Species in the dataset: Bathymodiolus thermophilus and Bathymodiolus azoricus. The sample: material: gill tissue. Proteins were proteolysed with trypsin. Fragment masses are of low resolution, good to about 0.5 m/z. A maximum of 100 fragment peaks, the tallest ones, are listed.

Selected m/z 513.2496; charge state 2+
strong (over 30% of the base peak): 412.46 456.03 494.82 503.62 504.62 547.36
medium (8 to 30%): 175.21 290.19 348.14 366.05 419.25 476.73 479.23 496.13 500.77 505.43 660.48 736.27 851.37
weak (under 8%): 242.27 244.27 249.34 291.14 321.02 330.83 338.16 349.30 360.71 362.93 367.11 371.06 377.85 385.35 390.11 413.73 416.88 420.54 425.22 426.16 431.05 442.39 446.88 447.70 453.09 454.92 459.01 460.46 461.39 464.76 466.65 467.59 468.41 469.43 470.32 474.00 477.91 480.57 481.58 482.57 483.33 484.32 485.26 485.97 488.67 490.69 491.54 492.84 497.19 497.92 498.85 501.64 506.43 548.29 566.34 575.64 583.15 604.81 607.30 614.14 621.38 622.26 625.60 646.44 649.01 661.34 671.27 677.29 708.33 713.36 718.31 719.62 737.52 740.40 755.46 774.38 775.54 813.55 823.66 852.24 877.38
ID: DSYIKEDR, very high
Formula: C43H68N12O17
Theoretical neutral mass: 1024.4825 Da
Precursor error: +2.1 ppm
Intensity explained: 48%
Bond coverage: 7 of 7
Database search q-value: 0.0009
Stretches of unproven order: none
Identified fragments: y1 at 175.21, y2 at 290.19, b3-H2O at 348.14, b3 at 366.05, b3 isotope at 367.11, y6^2+ at 412.46, y3 at 419.25, y7^2+ at 456.03, b4 at 479.23, precursor-H2O^2+ at 504.62, y4 at 547.36, y4 isotope at 548.29, b5 at 607.30, y5 at 660.48, y5 isotope at 661.34, b6-H2O at 718.31, b6 at 736.27, b7 at 851.37, b7 isotope at 852.24